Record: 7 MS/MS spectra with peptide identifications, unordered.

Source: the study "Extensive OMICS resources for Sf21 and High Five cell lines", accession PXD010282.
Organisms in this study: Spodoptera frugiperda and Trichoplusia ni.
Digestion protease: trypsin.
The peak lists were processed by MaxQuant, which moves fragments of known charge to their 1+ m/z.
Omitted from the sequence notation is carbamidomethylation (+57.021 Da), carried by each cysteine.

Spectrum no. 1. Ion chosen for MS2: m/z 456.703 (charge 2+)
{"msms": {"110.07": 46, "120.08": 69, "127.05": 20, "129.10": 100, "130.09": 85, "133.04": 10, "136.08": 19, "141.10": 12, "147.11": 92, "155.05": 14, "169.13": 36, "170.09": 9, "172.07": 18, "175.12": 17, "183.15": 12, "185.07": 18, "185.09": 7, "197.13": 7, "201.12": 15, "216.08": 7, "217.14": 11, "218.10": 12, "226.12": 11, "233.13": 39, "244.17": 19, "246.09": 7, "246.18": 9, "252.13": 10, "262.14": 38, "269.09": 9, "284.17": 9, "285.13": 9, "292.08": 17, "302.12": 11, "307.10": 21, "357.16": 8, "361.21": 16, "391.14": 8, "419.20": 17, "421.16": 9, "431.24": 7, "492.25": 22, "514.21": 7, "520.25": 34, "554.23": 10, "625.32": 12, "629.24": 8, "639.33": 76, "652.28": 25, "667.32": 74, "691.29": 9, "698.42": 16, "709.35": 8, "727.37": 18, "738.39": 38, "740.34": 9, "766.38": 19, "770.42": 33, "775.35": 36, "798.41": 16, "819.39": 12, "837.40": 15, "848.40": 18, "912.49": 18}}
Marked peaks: y1 (147.11), y2 (262.14), y3 (361.21), y4 (492.25), y5 (652.28), b3 (421.16), y1-H2O (129.10), y1-NH3 (130.09), b2-CH4SO (197.13), b3-CH4SO (357.16), a2 (233.13), internal-CMV (391.14), Imm-C(cam) (133.04)
Suggested sequence: M(ox)LCMVDK (almost certain)
Chemical formula: C36H65N9O12S3 | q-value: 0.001

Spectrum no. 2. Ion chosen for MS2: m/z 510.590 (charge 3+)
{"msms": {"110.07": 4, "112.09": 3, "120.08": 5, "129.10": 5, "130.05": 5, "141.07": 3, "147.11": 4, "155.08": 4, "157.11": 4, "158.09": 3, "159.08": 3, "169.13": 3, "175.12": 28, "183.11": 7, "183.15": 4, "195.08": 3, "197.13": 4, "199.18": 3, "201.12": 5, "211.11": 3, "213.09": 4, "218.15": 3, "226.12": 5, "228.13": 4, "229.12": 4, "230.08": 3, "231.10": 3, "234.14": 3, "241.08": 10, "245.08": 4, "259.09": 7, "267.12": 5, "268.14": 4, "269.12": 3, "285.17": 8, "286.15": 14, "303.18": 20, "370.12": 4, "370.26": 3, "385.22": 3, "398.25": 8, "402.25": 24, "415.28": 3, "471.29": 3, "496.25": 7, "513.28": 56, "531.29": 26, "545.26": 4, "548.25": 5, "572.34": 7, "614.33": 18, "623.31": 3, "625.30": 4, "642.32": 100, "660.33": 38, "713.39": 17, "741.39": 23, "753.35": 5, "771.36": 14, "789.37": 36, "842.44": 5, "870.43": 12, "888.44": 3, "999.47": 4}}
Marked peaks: y1 (175.12), y2 (303.18), y3 (402.25), y4 (531.29), y5 (660.33), y6 (789.37), y7 (888.44), b2 (285.17), b3 (398.25), b4 (513.28), b5 (642.32), b6 (741.39), b7 (870.43), b8 (999.47), y1-H2O (157.11), y1-NH3 (158.09), y2-NH3 (286.15), y3-NH3 (385.22), y6-H2O (771.36), b2-NH3 (268.14), b4-NH3 (496.25), b5-NH3 (625.30), a3 (370.26), a5 (614.33), a6 (713.39), a7 (842.44), internal-LD-CO (201.12), internal-VQ (228.13), internal-LD (229.12), internal-EE-CO (231.10), internal-EE-H2O (241.08), internal-DE (245.08), internal-EE (259.09), Imm-R-NH3 (112.09)
Suggested sequence: RQLDEVEEEVQR (almost certain)
Chemical formula: C62H104N20O25 | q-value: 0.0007

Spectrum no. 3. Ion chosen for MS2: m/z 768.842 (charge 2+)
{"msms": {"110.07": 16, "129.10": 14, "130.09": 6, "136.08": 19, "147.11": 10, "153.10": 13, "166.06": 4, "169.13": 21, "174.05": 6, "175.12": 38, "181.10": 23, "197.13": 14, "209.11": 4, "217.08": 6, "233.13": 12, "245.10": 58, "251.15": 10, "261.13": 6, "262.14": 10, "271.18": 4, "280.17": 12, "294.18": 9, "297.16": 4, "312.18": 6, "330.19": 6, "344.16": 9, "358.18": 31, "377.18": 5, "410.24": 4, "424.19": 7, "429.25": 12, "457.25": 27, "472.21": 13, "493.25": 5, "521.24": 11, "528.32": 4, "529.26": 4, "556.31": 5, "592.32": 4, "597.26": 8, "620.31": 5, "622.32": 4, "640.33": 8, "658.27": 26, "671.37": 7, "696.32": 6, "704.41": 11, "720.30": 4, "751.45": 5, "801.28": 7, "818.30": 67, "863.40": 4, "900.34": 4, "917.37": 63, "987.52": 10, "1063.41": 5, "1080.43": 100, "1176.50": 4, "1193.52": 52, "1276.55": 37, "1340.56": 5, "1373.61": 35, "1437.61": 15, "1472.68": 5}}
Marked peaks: y1 (175.12), y2 (312.18), y3 (472.21), y5 (658.27), y6 (818.30), y7 (917.37), y8 (1080.43), y9 (1193.52), y10 (1340.56), y11 (1437.61), b2 (197.13), b3 (344.16), b4 (457.25), b5 (620.31), y6-NH3 (801.28), y7-NH3 (900.34), y8-NH3 (1063.41), y9-NH3 (1176.50), y10-CH4SO (1276.55), y11-CH4SO (1373.61), b3-CH4SO (280.17), b5-CH4SO (556.31), a2 (169.13), a4 (429.25), a5 (592.32), internal-M(ox)I-CO (233.13), internal-PM(ox) (245.10), internal-M(ox)I (261.13), internal-PM(ox)I (358.18), internal-M(ox)IY (424.19), internal-PM(ox)IY (521.24), Imm-H (110.07), Imm-Y (136.08)
Suggested sequence: VPM(ox)IYVCGECHR (almost certain)
Chemical formula: C64H101N19O19S3 | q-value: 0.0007

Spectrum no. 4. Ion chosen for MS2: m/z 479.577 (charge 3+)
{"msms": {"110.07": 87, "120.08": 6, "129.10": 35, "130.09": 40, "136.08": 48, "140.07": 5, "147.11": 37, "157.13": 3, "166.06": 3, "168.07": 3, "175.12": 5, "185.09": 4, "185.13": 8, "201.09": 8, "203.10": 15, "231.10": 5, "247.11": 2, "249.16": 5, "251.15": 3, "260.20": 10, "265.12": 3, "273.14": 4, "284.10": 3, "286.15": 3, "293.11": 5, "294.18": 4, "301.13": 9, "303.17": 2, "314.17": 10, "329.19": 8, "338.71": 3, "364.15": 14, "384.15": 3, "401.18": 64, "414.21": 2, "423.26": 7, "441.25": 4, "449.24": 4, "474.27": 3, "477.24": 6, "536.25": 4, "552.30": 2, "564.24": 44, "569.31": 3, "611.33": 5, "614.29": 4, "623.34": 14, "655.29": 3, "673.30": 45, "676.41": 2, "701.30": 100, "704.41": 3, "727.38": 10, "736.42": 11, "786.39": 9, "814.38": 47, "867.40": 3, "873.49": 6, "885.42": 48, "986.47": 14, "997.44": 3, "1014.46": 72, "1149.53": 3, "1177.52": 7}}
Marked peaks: y1 (147.11), y2 (260.20), y3 (423.26), y4 (552.30), y5 (623.34), y6 (736.42), y7 (873.49), b2 (286.15), b3 (401.18), b4 (564.24), b5 (701.30), b6 (814.38), b7 (885.42), b8 (1014.46), b9 (1177.52), y1-H2O (129.10), y1-NH3 (130.09), b3-NH3 (384.15), b8-NH3 (997.44), a4 (536.25), a5 (673.30), a6 (786.39), a8 (986.47), a9 (1149.53), internal-LA-CO (157.13), internal-LA (185.13), internal-AE (201.09), internal-HL (251.15), internal-EY-CO (265.12), internal-YH-CO (273.14), internal-EY (293.11), internal-YH (301.13), internal-LAE (314.17), internal-AEY (364.15), internal-YHL (414.21), internal-LAEY (477.24), Imm-H (110.07), Imm-Y (136.08)
Suggested sequence: REDYHLAEYIK (almost certain)
Chemical formula: C65H97N17O20 | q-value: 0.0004

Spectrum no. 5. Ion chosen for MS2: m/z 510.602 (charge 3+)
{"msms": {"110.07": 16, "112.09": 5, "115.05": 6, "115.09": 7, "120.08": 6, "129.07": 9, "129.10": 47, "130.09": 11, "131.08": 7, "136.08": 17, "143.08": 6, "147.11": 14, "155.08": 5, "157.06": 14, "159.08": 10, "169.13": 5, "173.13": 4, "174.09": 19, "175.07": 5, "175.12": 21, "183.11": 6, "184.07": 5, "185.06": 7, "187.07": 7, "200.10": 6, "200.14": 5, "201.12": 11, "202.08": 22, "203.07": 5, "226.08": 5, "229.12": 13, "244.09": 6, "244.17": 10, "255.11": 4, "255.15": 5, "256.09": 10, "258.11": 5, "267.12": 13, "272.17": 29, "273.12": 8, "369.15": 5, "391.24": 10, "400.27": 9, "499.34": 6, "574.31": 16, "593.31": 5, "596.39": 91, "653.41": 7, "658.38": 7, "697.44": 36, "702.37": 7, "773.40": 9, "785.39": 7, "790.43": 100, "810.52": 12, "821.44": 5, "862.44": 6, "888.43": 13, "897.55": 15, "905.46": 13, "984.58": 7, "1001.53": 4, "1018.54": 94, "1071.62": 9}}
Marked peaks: y1 (175.12), y2 (272.17), y3 (400.27), y4 (499.34), y5 (596.39), y6 (697.44), y7 (810.52), y8 (897.55), y9 (984.58), y10 (1071.62), b2 (202.08), b3 (273.12), y2-NH3 (255.15), b2-H2O (184.07), b2-NH3 (185.06), b3-H2O (255.11), b3-NH3 (256.09), a2 (174.09), internal-AAD (258.11), Imm-R-NH3 (112.09)
Suggested sequence: NSAADSSSLTPVKPR (almost certain)
Chemical formula: C63H108N20O24 | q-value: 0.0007

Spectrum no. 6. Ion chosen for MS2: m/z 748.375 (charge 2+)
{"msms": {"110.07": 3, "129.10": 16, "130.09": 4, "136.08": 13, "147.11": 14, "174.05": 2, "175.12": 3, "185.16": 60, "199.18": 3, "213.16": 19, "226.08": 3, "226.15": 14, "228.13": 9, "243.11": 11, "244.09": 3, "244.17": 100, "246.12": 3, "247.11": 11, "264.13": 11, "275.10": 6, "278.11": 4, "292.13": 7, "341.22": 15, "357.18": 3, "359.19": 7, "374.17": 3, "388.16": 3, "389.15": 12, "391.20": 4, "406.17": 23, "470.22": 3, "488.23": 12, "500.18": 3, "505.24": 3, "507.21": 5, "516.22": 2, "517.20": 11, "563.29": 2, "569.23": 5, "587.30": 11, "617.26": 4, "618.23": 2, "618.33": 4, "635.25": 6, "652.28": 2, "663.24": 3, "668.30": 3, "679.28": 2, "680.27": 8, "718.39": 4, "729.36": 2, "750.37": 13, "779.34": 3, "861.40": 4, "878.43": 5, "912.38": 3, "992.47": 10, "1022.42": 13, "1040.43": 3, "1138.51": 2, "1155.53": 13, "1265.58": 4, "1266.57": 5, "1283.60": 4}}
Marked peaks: y1 (147.11), y2 (244.17), y3 (359.19), y4 (488.23), y5 (587.30), y6 (750.37), y7 (878.43), y8 (992.47), y9 (1155.53), y10 (1283.60), b2 (213.16), b3 (341.22), b5 (618.33), y1-H2O (129.10), y1-NH3 (130.09), y2-H2O (226.15), y4-H2O (470.22), y7-NH3 (861.40), y9-NH3 (1138.51), y10-H2O (1265.58), y10-NH3 (1266.57), b6-NH3 (729.36), a2 (185.16), internal-VQ (228.13), internal-NQ (243.11), internal-QY-CO (264.13), internal-YN (278.11), internal-QY (292.13), internal-VQY (391.20), internal-QYN (406.17), internal-VQYN (505.24), internal-YVED (507.21), internal-YNQY (569.23), Imm-Y (136.08)
Suggested sequence: LVQYNQYVEDPK (almost certain)
Chemical formula: C68H102N16O22 | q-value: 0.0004

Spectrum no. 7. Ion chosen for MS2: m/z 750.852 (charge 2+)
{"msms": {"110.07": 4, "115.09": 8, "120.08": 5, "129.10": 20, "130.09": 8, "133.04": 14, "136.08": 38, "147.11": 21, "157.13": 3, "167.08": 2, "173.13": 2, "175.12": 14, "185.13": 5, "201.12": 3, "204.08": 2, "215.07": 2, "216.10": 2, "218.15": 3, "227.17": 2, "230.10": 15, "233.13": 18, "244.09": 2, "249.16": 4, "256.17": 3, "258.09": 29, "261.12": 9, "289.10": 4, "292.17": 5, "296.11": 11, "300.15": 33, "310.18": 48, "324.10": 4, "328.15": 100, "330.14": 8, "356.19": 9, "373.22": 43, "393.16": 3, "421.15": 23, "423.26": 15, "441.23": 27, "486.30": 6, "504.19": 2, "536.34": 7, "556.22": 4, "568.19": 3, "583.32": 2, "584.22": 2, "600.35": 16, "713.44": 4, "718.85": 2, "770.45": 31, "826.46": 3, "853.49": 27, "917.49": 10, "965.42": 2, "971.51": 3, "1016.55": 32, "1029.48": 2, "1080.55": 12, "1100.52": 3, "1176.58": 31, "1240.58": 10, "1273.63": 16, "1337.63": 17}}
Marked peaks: y1 (175.12), y3 (373.22), y4 (486.30), y5 (600.35), y7 (770.45), y8 (917.49), y9 (1080.55), y10 (1240.58), y11 (1337.63), b2 (261.12), b3 (421.15), b4 (584.22), y3-NH3 (356.19), y5-NH3 (583.32), y8-CH4SO (853.49), y9-CH4SO (1016.55), y10-CH4SO (1176.58), y11-CH4SO (1273.63), a2 (233.13), a3 (393.16), a4 (556.22), prec-CH4SO++ (718.85), internal-PCYM(ox) (568.19), Imm-C(cam) (133.04), Imm-Y (136.08)
Suggested sequence: YPCYM(ox)GINIPTR (almost certain)
Chemical formula: C66H101N17O19S2 | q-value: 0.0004